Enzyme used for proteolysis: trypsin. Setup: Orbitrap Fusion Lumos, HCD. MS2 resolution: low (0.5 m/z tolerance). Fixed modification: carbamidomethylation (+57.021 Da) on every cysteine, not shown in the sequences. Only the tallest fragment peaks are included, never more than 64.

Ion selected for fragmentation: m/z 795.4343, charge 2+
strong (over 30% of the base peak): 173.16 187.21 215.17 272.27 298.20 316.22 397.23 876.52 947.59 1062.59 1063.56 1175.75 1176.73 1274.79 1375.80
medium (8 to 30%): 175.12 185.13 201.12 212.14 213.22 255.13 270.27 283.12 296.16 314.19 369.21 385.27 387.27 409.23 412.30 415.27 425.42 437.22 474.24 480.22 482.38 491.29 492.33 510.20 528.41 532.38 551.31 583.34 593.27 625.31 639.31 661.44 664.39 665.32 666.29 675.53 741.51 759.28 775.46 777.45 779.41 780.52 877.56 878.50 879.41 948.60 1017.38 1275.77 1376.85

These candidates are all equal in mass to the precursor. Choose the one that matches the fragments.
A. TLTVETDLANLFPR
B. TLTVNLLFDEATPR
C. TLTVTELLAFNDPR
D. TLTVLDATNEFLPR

D
Matched ions (b and y): 9 for A, 10 for B, 9 for C and 17 for D.

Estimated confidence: 0.99
Peak assignments:
175.12 y1+
187.21 a2+
215.17 b2+
272.27 y2+
298.20 b3-H2O+
316.22 b3+
385.27 y3+
387.27 a4+
397.23 b4-H2O+
415.27 b4+
474.24 y8++
528.41 b5+
532.38 y4+
661.44 y5+
775.46 y6+
876.52 y7+
877.56 y7+ isotope
947.59 y8+
948.60 y8+ isotope
1062.59 y9+
1063.56 y9+ isotope
1175.75 y10+
1176.73 y10+ isotope
1274.79 y11+
1275.77 y11+ isotope
1375.80 y12+
1376.85 y12+ isotope